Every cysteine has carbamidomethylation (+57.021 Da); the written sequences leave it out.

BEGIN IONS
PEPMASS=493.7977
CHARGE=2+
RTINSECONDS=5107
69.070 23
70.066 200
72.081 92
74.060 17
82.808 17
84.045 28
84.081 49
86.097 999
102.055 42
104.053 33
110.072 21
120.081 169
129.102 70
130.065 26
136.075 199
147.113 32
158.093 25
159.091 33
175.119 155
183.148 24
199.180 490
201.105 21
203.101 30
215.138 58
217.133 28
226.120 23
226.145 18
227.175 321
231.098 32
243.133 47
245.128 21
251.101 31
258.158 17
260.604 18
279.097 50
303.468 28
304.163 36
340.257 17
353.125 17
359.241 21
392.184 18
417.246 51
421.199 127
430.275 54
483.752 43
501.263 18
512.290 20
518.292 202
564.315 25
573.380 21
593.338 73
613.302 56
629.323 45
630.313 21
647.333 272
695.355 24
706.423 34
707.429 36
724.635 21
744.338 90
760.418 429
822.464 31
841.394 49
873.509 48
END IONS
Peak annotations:
74.060 → imm(T)
84.045 → imm(E-18)
86.097 → imm(L/I)
102.055 → imm(E)
158.093 → y1-17
175.119 → y1
199.180 → a2
203.101 → internal-ET-28
215.138 → internal-TL
227.175 → b2
231.098 → internal-ET
243.133 → internal-IE
304.163 → y2
340.257 → b3
417.246 → y3
501.263 → y4-17
518.292 → y4
629.323 → y5-18
630.313 → y5-17
647.333 → y5
760.418 → y6
873.509 → y7
Proposed sequence: LLIETLER - almost certain, 99%
Chemical formula: C44H79N11O14; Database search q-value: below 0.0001; From protein: SIR2-like domain-containing protein (BATR1942_18100, A0ABM5M326); Protein positions: 372-379; Protein's organism: Bacillus atrophaeus
Probably mixed in: YDIYALAR/2 at m/z 492.76, with b2 279.097, y3 359.241, y4 430.275, y5 593.338, y6 706.423

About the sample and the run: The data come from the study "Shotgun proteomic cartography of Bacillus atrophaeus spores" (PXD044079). The biological source of the sample is Bacillus atrophaeus ATCC 9372. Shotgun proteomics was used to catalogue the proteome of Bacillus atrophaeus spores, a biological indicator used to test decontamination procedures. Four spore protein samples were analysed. The sample: strain: ATCC 9372; material: spores; extract: SDS-PAGE single band, trypsin digest. enzyme=trypsin. MS instrument: Q Exactive HF.